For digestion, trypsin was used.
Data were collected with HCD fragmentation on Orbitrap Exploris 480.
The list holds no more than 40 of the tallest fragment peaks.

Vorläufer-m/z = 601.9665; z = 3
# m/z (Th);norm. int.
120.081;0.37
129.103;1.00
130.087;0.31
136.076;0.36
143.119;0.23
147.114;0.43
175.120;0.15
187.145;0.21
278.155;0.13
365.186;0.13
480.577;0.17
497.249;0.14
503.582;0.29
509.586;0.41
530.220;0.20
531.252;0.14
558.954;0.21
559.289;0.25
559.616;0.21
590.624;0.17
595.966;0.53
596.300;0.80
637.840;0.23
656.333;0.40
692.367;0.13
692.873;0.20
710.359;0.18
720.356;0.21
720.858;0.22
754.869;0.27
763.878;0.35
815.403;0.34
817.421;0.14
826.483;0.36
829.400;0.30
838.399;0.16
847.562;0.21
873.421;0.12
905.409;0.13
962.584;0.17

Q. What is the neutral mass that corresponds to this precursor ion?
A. Subtract 1.00728 from the m/z and multiply the result by 3: 1802.878 Da.

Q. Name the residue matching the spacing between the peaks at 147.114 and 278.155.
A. A difference of 131.041 is observed; it matches methionine (M), residue mass 131.040.

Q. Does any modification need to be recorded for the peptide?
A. None to report.

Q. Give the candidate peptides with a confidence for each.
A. EREDLFDRIHQSMK
Estimated confidence: almost certain, 99%

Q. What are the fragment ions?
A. y1-18 = 129.10; precursor-17^3+ = 596.30; precursor-18^3+ = 595.97; y1 = 147.11; b10^2+ = 656.33; imm. F = 120.08; b12^2+ = 763.88; y1-17 = 130.09; b13^2+ = 829.40; b12-18^2+ = 754.87; y13^3+ M+1 = 559.29; y10^2+ = 637.84; b11^2+ M+1 = 720.86; b11^2+ = 720.36; y13^3+ = 558.95; b4 = 530.22; b8^2+ = 531.25; y3 = 365.19; b7 = 905.41; y2 = 278.16